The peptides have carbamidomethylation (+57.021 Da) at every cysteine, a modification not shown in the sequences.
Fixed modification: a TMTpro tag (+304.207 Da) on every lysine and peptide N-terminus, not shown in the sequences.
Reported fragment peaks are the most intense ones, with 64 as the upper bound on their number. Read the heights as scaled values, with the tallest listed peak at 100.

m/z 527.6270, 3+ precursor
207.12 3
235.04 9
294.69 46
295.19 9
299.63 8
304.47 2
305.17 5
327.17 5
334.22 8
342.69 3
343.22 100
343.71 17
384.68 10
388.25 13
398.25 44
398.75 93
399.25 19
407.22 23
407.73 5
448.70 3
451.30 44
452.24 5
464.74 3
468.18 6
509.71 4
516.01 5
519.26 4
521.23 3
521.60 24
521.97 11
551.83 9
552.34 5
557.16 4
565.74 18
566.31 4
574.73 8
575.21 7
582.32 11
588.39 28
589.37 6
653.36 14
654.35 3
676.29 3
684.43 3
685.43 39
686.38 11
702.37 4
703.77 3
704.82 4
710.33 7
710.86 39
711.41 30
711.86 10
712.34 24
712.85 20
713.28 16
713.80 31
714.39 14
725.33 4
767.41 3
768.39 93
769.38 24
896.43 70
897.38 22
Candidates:
  YNADQPHK | 99%
Molecular formula: C58[13C]14H111N15[15N]4O20; Monoisotopic mass: 1579.8604 Da; Mass error: -0.8 ppm; Intensity explained: 54%; Cleavages seen: 7 of 7; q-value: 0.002; Source protein: Dipeptide-binding ABC transporter, periplasmic substrate-binding component (KY5_5211, A0A291QEU3); Position in protein: 387-394; Organism: Streptomyces formicae; Neutral mass: 1579.859 Da; Specificity: one end was not made by the enzyme; Order not fixed by the main ion series: none
Fragment annotation: 343.22 y3^2; 768.39 b4; 896.43 b5; 294.69 y2^2; 451.30 y1; 685.43 y3; 588.39 y2; 769.38 b4+i; 521.60 prec-H2O^3; 407.22 y4^2; 897.38 b5+i; 565.74 b7^2; 653.36 b3; 582.32 b2; 686.38 y3+i; 384.68 b4^2; 468.18 b1; 589.37 y2+i; 452.24 y1+i; 654.35 b3+i; 464.74 y5^2; 448.70 b5^2

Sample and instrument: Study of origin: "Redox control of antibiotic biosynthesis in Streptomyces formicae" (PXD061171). The sample derives from Streptomyces formicae. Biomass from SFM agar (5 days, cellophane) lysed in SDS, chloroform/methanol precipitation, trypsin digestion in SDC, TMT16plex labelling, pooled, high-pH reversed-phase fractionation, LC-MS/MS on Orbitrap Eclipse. Sample details: material: whole-cell biomass; medium: SFM agar; time: 5 days growth. The protease used was trypsin. Fragment spectra were generated by CID and measured on Orbitrap Eclipse. Fragment tolerance: 0.5 m/z.